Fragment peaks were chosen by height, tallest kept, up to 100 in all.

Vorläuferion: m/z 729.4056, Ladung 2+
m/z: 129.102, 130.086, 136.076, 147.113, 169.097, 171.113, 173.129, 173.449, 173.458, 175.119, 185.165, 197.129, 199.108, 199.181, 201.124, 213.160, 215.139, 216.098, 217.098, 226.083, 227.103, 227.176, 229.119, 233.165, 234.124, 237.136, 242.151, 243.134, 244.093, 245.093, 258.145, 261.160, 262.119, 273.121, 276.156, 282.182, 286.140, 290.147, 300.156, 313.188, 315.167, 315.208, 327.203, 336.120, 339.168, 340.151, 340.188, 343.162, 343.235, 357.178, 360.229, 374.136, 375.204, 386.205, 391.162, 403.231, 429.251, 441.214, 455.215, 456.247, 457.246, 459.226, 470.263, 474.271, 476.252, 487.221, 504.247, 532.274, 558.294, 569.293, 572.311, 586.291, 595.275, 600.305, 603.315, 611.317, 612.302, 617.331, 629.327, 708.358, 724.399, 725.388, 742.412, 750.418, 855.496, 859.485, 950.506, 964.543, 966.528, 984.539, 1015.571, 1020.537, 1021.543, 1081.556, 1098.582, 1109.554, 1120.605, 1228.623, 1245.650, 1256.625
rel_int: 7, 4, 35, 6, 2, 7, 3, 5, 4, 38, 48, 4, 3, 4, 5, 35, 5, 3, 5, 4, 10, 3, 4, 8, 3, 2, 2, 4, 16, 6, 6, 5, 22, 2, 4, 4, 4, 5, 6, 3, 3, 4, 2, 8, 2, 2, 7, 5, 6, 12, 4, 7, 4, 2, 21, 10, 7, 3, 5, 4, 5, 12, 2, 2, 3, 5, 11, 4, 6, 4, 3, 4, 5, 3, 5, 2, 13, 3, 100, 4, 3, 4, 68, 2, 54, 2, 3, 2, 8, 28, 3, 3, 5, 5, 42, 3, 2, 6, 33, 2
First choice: VLFNEILPEIDR (0.99)
Molecular formula: C67H108N16O20 | Monoisotopic mass: 1456.7926 Da | Precursor error: +2.8 ppm | Residues the ladder does not order: V1-L2
Ions assigned:
175.119: y1
185.165: a2
199.108: internal PE-CO
199.181: internal IL-CO
201.124: internal ID-CO
213.160: b2
215.139: internal EI-CO
216.098: internal NE-CO
226.083: internal NE-H2O
227.103: internal PE
227.176: internal IL
229.119: internal ID
233.165: internal LF-CO
234.124: internal FN-CO
243.134: internal EI
244.093: internal NE
261.160: internal LF
262.119: internal FN
273.121: y2-NH3
290.147: y2
339.168: internal NEI-H2O
340.188: internal LPE
357.178: internal NEI
360.229: b3
375.204: internal LFN
386.205: y3-NH3
391.162: internal FNE
403.231: y3
455.215: internal PEID
457.246: b4-NH3
470.263: internal NEIL
474.271: b4
504.247: internal LFNE
532.274: y4
586.291: b5-NH3
603.315: b5
611.317: y5-H2O
612.302: y5-NH3
629.327: y5
724.399: y6-H2O
725.388: y6-NH3
742.412: y6
855.496: y7
966.528: y8-H2O
984.539: y8
1081.556: y9-NH3
1098.582: y9
1228.623: y10-NH3
1245.650: y10

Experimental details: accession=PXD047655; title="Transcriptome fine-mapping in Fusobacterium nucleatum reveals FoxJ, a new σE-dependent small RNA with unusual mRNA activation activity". Source organism: Fusobacterium nucleatum subsp. nucleatum ATCC 23726. Sample details: strain: ATCC 23726; material: cells; genome: NZ_CP028109.1. Digested with trypsin. Fragmentation: HCD; instrument: Orbitrap Fusion.